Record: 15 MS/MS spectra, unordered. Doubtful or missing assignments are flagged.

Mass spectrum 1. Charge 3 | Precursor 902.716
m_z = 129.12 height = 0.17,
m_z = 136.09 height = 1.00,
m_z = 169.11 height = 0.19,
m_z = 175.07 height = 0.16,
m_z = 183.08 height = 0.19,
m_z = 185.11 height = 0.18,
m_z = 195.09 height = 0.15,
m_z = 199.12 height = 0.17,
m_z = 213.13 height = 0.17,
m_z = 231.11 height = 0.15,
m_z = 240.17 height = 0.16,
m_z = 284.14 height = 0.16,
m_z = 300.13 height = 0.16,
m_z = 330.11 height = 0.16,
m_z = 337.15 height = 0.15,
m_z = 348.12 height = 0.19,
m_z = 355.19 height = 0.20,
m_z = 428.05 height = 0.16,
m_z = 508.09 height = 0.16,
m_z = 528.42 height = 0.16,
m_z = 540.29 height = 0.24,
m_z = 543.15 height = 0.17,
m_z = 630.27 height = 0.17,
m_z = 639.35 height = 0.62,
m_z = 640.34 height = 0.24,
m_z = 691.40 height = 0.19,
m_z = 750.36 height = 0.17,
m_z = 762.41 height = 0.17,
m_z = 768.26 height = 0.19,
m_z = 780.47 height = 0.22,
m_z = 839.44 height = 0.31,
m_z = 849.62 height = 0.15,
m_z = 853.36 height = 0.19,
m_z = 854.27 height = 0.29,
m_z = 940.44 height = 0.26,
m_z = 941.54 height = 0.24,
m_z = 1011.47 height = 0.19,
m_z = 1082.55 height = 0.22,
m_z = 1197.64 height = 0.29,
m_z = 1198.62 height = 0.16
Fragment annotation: no ion series assigned
Putative IDs: no confident match

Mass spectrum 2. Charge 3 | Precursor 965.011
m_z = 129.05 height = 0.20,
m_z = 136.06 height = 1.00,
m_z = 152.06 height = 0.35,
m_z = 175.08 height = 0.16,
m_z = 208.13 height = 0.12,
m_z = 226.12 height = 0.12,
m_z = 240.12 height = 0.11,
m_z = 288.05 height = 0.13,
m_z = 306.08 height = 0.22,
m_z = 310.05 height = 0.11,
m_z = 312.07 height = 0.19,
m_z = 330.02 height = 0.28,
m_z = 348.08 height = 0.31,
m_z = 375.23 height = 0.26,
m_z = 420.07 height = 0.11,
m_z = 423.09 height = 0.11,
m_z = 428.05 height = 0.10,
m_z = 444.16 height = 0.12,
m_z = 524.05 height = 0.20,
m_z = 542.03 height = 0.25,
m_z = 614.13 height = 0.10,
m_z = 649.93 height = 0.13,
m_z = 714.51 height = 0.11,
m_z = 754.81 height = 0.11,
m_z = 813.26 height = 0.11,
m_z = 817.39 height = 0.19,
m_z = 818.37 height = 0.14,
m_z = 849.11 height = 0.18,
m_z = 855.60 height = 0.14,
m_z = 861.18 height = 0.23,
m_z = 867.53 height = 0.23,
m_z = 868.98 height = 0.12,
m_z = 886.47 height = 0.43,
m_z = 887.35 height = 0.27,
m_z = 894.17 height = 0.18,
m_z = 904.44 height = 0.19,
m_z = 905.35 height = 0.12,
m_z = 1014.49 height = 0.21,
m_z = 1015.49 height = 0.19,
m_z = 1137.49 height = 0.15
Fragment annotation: no ion series assigned
Putative IDs: unknown

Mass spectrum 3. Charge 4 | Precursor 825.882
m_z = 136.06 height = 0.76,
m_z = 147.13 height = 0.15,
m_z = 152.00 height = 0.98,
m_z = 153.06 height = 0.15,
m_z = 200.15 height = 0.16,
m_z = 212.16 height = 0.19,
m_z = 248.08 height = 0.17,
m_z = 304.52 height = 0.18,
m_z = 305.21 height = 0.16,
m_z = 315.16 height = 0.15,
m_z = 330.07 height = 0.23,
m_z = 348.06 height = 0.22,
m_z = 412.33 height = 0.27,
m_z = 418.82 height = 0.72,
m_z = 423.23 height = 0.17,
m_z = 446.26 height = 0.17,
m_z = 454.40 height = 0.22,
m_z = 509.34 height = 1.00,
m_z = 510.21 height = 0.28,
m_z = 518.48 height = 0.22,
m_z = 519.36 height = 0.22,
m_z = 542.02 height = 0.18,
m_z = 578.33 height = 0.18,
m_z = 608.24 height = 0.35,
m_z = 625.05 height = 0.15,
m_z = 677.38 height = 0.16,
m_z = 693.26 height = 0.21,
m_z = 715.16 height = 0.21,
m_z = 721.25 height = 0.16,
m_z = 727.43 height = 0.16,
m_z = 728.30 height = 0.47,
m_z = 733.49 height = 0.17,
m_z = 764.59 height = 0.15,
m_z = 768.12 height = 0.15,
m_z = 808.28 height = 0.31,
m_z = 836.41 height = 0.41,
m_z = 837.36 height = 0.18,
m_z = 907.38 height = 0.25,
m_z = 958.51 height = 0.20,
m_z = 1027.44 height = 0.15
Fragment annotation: 147.13 (y1), 315.16 (y3), 412.33 (y4), 509.34 (y5), 958.51 (y9), 423.23 (b3), 212.16 (b3^2+), 608.24 (b5), 836.41 (b7), 418.82 (b7^2+), 907.38 (b8), 454.40 (b8^2+), 518.48 (b9^2+), 733.49 (b14^2+), 200.15 (y2-18), 578.33 (y6-98), 1027.44 (y10-98), 510.21 (y5 M+1), 837.36 (b7 M+1)
Putative IDs: {"REHANIDAQSGSQAPNPSTTIS[Phospho]PGKS[Phospho]PPPAK": "likely", "REHANIDAQSGSQAPNPS[Phospho]TTISPGKS[Phospho]PPPAK": "long shot", "REHANIDAQSGSQAPNPST[Phospho]TISPGKS[Phospho]PPPAK": "long shot", "REHANIDAQSGSQAPNPSTT[Phospho]ISPGKS[Phospho]PPPAK": "long shot"}

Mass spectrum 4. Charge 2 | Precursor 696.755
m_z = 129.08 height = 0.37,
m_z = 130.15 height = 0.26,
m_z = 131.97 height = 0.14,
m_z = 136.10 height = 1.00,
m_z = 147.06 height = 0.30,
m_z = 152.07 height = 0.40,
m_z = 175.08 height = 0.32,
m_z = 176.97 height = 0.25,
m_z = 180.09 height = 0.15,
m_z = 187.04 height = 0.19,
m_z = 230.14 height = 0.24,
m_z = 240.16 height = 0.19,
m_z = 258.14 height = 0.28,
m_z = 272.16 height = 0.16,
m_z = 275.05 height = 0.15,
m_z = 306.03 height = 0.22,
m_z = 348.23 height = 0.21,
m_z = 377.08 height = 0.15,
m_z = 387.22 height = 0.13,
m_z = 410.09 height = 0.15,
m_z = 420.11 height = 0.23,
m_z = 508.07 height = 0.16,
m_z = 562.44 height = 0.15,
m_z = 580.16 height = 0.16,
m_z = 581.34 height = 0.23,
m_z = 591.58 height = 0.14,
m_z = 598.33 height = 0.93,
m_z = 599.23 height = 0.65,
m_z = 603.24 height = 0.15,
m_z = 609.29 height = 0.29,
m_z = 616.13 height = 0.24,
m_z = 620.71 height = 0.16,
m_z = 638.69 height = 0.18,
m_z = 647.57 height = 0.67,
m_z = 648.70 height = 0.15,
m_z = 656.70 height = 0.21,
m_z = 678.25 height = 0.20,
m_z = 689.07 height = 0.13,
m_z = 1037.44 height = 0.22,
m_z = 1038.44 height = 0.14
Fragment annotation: no ion series assigned
Putative IDs: unassigned

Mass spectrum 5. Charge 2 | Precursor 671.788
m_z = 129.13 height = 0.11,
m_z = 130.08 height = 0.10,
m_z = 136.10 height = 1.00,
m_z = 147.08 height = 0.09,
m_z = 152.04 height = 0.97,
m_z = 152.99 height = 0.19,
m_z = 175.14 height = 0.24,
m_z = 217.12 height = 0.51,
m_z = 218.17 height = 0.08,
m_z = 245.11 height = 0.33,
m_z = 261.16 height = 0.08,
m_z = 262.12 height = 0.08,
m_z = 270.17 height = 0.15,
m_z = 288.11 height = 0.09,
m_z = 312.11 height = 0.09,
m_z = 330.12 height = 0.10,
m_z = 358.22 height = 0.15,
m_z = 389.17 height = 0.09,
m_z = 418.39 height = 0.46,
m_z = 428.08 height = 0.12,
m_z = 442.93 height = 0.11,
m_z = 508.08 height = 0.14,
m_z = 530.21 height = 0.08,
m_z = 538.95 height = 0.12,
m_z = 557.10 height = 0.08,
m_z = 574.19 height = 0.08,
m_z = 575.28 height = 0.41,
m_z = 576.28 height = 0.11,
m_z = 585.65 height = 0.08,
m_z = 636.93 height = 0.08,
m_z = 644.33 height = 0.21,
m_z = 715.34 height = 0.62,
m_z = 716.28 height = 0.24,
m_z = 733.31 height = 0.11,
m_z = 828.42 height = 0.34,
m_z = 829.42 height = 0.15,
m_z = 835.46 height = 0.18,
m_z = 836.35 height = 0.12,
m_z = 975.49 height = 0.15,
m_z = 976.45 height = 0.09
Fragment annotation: 175.14 (y1), 575.28 (y5), 585.65 (y10^2+), 270.17 (b3), 530.21 (b5), 644.33 (y6-98), 715.34 (y7-98), 358.22 (y7-98^2+), 828.42 (y8-98), 975.49 (y9-98), 389.17 (a4), 576.28 (y5 M+1), 716.28 (y7-98 M+1), 829.42 (y8-98 M+1), 976.45 (y9-98 M+1)
Putative IDs: {"GDPFLAS[Phospho]PTSDR": "near certain"}

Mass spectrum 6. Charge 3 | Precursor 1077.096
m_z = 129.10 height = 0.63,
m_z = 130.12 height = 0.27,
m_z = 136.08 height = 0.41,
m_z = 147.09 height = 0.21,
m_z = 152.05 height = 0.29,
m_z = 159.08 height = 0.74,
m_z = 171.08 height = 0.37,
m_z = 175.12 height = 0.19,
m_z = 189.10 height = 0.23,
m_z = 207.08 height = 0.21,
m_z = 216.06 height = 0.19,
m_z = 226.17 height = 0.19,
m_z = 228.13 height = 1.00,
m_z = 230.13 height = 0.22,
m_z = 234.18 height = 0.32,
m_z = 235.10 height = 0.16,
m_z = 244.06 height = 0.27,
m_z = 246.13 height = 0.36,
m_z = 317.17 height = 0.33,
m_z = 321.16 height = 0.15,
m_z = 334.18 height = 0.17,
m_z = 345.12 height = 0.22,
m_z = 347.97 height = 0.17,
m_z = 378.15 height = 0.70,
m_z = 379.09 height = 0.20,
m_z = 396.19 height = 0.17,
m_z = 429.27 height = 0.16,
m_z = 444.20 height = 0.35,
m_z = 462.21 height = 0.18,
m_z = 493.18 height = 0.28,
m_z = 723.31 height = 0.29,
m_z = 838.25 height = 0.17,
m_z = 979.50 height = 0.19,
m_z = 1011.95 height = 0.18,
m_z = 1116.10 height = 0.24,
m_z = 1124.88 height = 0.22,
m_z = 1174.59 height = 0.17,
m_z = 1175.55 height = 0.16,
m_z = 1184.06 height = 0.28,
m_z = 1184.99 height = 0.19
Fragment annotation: no ion series assigned
Putative IDs: unidentified

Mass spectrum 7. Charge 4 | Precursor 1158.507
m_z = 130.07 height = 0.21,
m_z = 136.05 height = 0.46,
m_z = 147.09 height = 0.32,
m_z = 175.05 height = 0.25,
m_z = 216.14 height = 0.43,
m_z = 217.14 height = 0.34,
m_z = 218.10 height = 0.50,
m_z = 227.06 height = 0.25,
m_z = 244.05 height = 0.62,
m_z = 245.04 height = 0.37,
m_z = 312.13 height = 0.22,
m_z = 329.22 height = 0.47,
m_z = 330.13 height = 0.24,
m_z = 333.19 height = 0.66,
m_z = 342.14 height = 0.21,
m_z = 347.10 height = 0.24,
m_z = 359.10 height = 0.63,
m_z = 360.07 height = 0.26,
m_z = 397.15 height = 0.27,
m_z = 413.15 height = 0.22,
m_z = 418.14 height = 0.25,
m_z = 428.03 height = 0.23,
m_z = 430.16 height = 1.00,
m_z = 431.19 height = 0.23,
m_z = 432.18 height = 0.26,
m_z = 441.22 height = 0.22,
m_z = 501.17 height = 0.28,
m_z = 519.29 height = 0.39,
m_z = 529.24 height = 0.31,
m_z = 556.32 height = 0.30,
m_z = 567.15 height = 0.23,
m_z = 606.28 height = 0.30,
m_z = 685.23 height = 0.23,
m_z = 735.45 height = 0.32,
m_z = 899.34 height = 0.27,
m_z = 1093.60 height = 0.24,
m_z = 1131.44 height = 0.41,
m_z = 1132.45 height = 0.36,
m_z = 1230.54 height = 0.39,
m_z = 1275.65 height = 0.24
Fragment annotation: no ion series assigned
Putative IDs: not identified

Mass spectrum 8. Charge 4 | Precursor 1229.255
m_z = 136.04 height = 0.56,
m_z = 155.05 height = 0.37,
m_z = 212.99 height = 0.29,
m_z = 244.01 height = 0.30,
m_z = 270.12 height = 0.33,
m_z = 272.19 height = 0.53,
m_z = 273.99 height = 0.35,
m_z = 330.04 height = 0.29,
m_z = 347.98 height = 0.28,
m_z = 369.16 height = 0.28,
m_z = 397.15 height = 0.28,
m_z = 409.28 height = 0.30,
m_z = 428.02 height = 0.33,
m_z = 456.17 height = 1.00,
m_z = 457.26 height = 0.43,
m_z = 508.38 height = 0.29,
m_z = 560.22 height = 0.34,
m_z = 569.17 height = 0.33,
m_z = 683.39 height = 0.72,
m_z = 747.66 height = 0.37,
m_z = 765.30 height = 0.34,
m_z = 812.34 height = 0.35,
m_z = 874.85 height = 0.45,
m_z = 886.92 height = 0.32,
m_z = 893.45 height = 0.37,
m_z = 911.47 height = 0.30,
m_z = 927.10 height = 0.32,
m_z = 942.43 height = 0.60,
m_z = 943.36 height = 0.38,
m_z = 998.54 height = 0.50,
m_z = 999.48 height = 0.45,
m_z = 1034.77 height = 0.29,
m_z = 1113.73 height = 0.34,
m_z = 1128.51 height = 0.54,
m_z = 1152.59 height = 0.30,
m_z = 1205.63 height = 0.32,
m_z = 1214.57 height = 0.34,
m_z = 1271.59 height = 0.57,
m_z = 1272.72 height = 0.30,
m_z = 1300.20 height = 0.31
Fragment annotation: no ion series assigned
Putative IDs: not identified

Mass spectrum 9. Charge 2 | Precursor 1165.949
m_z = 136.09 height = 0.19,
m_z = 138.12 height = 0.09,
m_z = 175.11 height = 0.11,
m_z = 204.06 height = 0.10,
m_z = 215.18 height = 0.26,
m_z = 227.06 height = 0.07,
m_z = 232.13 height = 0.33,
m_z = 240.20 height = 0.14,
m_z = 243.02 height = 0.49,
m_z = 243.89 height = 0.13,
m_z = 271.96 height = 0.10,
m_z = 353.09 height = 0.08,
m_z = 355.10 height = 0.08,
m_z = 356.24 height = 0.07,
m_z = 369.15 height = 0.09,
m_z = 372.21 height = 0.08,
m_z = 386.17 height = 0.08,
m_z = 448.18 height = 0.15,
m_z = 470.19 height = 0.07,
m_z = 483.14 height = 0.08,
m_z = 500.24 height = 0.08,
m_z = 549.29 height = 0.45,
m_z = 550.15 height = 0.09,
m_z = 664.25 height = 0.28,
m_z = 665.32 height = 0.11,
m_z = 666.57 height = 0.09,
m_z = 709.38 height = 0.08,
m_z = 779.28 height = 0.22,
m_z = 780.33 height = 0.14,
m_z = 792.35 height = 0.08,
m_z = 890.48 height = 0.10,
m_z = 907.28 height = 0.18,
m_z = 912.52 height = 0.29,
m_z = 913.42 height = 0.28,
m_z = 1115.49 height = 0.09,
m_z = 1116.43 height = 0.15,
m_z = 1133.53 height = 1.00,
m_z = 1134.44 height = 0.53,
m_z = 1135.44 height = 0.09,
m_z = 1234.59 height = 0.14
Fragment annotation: 175.11 (y1), 232.13 (y2), 448.18 (y4), 549.29 (y5), 664.25 (y6), 779.28 (y7), 907.28 (y8), 1133.53 (y10), 1234.59 (y11), 243.02 (b2), 372.21 (b3), 500.24 (b4), 1115.49 (y10-18), 1116.43 (y10-17), 709.38 (y13-98^2+), 355.10 (b3-17), 483.14 (b4-17), 215.18 (a2 or y2-17), 550.15 (y5 M+1), 665.32 (y6 M+1), 780.33 (y7 M+1), 1134.44 (y10 M+1)
Putative IDs: {"LEEQDSGGS[Phospho]NTPEQDDTSEGR": "toss-up", "LEEQDS[Phospho]GGSNTPEQDDTSEGR": "long shot", "LEEQDSGGSNT[Phospho]PEQDDTSEGR": "long shot"}

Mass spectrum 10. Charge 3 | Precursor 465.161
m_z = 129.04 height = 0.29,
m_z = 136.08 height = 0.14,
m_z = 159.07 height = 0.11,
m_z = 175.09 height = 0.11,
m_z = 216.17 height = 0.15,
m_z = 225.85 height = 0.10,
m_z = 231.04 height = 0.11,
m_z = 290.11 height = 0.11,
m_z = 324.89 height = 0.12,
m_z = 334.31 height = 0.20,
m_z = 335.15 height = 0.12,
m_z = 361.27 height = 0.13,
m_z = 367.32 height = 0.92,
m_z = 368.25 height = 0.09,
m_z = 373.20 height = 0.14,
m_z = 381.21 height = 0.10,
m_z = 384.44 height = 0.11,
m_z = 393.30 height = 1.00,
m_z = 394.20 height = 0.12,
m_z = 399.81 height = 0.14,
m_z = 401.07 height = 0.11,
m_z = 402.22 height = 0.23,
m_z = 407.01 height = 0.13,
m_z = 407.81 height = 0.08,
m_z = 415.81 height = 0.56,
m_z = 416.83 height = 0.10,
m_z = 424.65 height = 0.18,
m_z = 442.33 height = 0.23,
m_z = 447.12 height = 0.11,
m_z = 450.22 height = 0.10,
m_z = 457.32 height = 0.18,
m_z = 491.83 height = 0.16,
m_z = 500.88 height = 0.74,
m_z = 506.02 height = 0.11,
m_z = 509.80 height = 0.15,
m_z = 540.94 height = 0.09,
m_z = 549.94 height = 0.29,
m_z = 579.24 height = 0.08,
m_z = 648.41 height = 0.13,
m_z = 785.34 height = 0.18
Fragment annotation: no ion series assigned
Putative IDs: no confident match

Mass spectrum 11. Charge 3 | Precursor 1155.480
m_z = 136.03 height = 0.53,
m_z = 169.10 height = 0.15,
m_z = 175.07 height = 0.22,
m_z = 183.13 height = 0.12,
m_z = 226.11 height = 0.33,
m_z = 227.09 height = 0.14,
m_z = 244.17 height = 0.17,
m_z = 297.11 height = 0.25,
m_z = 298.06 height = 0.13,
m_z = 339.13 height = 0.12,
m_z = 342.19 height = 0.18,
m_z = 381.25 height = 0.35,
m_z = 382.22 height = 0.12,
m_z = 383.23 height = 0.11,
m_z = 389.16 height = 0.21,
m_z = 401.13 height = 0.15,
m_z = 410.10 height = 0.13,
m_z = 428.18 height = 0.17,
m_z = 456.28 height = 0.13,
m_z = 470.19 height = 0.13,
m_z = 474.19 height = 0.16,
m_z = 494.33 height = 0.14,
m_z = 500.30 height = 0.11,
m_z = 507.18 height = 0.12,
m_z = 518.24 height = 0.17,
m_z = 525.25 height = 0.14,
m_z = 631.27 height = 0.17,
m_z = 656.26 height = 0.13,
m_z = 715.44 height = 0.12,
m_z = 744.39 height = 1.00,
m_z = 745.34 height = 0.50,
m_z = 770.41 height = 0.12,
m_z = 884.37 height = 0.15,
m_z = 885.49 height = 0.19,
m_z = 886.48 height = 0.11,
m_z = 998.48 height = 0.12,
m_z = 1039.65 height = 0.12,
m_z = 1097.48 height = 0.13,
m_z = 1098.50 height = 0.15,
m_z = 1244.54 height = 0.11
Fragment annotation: no ion series assigned
Putative IDs: no reliable match

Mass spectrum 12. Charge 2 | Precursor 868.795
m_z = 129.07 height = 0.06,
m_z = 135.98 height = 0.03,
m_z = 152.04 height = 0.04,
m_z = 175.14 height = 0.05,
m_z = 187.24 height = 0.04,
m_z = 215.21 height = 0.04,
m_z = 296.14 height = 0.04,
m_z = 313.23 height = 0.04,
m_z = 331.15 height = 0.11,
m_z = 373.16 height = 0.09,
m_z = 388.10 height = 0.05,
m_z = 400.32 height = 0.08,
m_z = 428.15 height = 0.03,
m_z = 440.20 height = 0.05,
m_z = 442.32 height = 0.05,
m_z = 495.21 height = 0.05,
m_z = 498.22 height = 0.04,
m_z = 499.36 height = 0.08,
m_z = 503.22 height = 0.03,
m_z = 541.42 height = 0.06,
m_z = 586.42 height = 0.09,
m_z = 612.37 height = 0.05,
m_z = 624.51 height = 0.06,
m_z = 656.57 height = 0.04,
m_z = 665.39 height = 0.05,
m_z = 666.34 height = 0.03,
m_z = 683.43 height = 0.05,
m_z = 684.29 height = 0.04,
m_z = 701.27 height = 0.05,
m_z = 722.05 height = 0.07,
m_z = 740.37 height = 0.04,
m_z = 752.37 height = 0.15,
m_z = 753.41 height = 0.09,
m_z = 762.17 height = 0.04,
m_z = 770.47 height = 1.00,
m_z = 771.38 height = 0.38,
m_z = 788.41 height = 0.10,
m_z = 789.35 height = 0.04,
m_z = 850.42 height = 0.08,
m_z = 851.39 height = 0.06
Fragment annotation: no ion series assigned
Putative IDs: not identified

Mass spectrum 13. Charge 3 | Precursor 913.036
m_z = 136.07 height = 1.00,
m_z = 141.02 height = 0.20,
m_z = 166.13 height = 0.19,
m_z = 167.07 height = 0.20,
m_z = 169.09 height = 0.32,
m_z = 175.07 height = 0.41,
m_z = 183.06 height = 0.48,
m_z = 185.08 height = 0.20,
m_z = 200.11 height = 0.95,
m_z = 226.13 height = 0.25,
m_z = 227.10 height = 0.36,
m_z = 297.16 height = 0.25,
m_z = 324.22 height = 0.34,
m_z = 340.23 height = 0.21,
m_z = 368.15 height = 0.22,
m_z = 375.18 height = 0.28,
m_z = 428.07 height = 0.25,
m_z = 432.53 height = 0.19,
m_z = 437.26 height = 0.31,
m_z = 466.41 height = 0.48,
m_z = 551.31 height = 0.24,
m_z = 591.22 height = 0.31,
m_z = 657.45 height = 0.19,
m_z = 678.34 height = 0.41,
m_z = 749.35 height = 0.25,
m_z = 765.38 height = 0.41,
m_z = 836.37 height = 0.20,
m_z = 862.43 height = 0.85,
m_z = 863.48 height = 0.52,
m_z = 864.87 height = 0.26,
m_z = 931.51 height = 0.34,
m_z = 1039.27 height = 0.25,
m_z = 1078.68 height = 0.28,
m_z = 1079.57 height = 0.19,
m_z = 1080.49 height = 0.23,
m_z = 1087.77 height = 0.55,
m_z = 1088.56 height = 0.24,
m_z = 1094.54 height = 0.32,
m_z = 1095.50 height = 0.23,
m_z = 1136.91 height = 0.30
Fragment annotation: no ion series assigned
Putative IDs: not identified

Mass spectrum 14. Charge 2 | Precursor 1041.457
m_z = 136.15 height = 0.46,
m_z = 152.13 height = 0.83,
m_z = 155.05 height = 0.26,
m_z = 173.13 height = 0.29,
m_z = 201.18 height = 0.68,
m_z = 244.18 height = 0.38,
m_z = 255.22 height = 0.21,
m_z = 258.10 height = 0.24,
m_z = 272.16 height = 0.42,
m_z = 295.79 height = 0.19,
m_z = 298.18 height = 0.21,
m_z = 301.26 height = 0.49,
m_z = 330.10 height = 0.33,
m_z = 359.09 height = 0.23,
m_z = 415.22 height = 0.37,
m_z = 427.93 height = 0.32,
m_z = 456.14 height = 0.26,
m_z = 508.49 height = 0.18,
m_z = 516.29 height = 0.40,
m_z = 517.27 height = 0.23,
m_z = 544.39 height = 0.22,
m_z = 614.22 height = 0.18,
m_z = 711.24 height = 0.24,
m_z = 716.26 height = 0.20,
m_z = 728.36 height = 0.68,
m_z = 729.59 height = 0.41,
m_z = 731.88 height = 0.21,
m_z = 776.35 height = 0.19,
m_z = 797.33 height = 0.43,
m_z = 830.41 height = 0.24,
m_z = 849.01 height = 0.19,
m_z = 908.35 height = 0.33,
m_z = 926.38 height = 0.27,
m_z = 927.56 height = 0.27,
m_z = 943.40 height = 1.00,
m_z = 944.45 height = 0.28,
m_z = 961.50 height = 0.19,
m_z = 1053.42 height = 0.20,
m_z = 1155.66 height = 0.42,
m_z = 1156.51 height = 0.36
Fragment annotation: 301.26 (y3), 415.22 (y4), 516.29 (y5), 728.36 (y7), 201.18 (b2), 272.16 (b3), 716.26 (b8), 614.22 (y6-17), 797.33 (y8-98), 926.38 (y9-98), 1155.66 (y11-98), 731.88 (y13-18^2+), 173.13 (a2), 359.09 (a4), 244.18 (y2 or a3), 1156.51 (y11-98 M+1)
Putative IDs: {"AEADASGNLTKES[Phospho]PDTNGPK": "likely", "AEADASGNLT[Phospho]KESPDTNGPK": "long shot"}

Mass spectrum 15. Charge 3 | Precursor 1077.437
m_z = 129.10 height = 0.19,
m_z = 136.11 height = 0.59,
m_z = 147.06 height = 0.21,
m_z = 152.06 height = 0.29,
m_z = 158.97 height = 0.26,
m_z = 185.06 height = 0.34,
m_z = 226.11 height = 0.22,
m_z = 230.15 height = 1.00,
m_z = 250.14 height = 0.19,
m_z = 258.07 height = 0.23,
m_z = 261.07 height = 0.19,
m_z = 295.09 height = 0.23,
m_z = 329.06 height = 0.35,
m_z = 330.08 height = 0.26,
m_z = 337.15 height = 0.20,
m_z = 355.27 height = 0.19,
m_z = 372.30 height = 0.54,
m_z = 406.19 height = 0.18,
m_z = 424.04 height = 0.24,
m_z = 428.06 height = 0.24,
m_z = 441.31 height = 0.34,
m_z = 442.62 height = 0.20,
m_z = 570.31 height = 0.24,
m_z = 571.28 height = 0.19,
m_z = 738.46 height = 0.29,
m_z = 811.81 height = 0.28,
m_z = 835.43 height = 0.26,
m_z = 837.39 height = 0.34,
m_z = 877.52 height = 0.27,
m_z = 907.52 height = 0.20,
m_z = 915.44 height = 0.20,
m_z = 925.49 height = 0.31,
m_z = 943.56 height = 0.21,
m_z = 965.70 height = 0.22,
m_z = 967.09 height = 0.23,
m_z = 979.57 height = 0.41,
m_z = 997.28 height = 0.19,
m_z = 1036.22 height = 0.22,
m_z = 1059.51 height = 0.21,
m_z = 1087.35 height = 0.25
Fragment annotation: 147.06 (y1), 372.30 (y3), 925.49 (y15^2+), 158.97 (b2), 230.15 (b3), 329.06 (b4), 837.39 (b8), 129.10 (y1-18), 258.07 (y2-17), 355.27 (y3-17), 441.31 (y4-98), 570.31 (y5-98), 738.46 (y7-98), 967.09 (y16-18^2+), 965.70 (b18-18^2+)
Putative IDs: {"SAAVLEEHAQEDTAQETHLS[Phospho]S[Phospho]PAES[Phospho]PQK": "toss-up", "SAAVLEEHAQEDTAQET[Phospho]HLSS[Phospho]PAES[Phospho]PQK": "long shot", "SAAVLEEHAQEDT[Phospho]AQETHLSS[Phospho]PAES[Phospho]PQK": "long shot", "SAAVLEEHAQEDTAQET[Phospho]HLS[Phospho]SPAES[Phospho]PQK": "long shot"}

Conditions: Sampled organism(s): Mus musculus. Data were collected on Orbitrap Fusion Lumos. Fragment masses are of low resolution, good to about 0.5 m/z.